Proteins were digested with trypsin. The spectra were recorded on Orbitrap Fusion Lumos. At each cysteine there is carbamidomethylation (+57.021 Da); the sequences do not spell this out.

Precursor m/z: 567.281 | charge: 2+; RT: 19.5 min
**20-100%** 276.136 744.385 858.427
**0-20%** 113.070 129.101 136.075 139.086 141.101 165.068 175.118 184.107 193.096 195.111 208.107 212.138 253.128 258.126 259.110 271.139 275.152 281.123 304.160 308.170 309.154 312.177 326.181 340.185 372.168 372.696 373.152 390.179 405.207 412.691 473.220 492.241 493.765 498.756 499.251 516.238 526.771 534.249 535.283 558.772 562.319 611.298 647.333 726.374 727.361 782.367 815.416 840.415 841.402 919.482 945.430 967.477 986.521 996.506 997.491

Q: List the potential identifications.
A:
  M[Oxidation]KNPIETER: near certain, 99%

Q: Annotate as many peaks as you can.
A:
y6 744.385
y7 858.427
b2 276.136
b3 390.179
b2-CH4SO 212.138
b3-CH4SO 326.181
y1 175.118
y4 534.249
y3 405.207
y7-NH3 841.402
y5 647.333
p-CH4SO 2+ 535.283
y8 986.521
b3-H2O 372.168
y6 2+ 372.696
y6-NH3 727.361
b2-NH3 259.110
b3-NH3 373.152
y6-H2O 726.374
y7-H2O 840.415
b2-H2O 258.126
int. IETE 473.220
y2 304.160
y8 2+ 493.765
int. PIE 340.185
p-NH3 2+ 558.772
y4-H2O 516.238